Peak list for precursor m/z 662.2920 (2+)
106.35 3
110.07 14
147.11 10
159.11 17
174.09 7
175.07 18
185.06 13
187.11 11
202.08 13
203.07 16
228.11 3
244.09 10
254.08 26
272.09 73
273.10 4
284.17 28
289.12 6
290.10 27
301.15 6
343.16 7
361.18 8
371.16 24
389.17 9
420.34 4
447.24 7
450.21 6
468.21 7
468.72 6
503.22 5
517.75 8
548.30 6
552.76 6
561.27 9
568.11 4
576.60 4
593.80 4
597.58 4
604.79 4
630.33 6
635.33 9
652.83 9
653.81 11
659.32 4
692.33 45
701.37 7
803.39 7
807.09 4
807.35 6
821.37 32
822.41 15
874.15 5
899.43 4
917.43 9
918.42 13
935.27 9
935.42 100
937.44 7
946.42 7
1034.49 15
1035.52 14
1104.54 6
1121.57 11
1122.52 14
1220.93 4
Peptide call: N[Deamidated]SSVNEGSTYHK
Certainty: 0.99
Lower-ranked matches: none found
Theoretical neutral mass: 1322.5739 Da
Taxon: Homo sapiens
Fragment ions: 935.42 is y8 | 272.09 is b3-18 | 692.33 is y6 | 821.37 is y7 | 284.17 is y2 | 290.10 is b3 | 371.16 is b4-18 | 175.07 is a2 | 159.11 is internal SV-28 | 203.07 is b2 | 1034.49 is y9 | 110.07 is imm. H | 185.06 is b2-18 | 187.11 is internal SV | 147.11 is y1 | 244.09 is internal NE | 561.27 is y10(2+) | 389.17 is b4 | 517.75 is y9(2+) | 468.21 is y8(2+) | 343.16 is internal VNE | 301.15 is internal SVN | 503.22 is b5 | 604.79 is y11(2+)

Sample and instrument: The sample material stems from Homo sapiens. The proteins were cleaved with trypsin. The experiment used HCD for fragmentation.